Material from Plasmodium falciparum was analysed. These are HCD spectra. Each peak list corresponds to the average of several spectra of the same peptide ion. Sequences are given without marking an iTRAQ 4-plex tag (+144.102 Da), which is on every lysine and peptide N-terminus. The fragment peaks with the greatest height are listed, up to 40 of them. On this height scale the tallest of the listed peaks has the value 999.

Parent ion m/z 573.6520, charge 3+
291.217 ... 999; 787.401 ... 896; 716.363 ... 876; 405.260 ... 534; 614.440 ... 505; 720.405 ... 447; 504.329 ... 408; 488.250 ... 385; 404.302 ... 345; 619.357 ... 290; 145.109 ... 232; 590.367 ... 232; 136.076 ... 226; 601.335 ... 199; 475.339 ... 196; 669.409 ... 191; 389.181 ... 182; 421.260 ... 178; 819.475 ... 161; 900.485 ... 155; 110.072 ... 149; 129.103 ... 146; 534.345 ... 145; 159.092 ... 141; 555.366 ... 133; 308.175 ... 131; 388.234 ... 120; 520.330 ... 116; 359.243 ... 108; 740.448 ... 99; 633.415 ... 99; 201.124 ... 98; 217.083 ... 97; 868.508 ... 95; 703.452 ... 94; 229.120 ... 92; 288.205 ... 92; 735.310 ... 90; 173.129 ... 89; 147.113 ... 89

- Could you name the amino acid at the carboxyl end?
  K (lysine).

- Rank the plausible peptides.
  DEVLDAIVTDVNK - confident

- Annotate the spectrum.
  y1 (291.22), b6 (787.40), b5 (716.36), y2 (405.26), y5 (720.41), y3 (504.33), b3 (488.25), y4 (619.36), tag ion (145.11), b4 (601.34), b2 (389.18), y6 (819.48), b7 (900.49), y2-NH3 (388.23), internal-VT (201.12), internal-TD (217.08), internal-EV (229.12), internal-VT-CO (173.13)

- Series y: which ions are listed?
  y1, y2, y3, y4, y5 and y6.

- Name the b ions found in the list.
  b2, b3, b4, b5, b6 and b7.

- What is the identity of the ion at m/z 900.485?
  m/z 900.485 is assigned as b7, that is, the first 7 residues (DEVLDAI), charge 1+.